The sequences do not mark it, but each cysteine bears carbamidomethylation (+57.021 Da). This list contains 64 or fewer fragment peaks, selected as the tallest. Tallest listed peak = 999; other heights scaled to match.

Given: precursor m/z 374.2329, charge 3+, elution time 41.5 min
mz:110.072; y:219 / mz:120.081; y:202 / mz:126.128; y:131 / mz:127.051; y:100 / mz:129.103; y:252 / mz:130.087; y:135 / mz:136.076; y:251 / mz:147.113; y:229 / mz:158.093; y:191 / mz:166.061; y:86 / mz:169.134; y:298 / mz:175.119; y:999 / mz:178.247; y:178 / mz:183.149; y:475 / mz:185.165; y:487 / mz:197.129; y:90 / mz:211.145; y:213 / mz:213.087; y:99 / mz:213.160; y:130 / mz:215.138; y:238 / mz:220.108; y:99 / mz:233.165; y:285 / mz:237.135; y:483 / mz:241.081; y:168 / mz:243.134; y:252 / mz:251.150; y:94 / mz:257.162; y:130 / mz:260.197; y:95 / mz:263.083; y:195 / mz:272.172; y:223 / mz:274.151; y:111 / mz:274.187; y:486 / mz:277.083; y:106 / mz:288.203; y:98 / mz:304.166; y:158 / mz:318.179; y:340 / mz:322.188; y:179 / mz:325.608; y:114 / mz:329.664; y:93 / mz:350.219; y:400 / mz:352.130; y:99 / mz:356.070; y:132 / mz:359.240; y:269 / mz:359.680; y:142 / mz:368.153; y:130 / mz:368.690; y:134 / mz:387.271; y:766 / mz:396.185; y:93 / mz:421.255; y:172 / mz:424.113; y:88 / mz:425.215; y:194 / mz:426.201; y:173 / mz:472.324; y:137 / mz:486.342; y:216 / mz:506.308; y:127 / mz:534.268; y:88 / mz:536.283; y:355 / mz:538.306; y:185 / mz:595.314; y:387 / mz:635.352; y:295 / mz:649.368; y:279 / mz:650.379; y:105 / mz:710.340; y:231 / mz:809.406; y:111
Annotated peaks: y1 = 175.12; y2 = 274.19; y3 = 387.27; y4 = 486.34; b2 = 237.14; b3 = 350.22; b5 = 506.31; b6 = 635.35; b6++ = 318.18; y1-NH3 = 158.09; y2-NH3 = 257.16; Imm-H = 110.07
Peptide: VHIVGEVLVR 99%
Modifications: none | Mass error: +0.4 ppm | Bond coverage: 7 of 9 | Precursor neutral mass: 1119.677 Da | Order not fixed by the main ion series: V1-H2, V4-G5

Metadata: Species sampled: Moorella thermoacetica ATCC 39073. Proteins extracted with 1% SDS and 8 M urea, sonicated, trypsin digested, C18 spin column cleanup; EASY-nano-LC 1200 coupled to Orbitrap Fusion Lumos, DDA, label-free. Protein cleavage by trypsin. Run on Orbitrap Fusion Lumos, fragmented with HCD.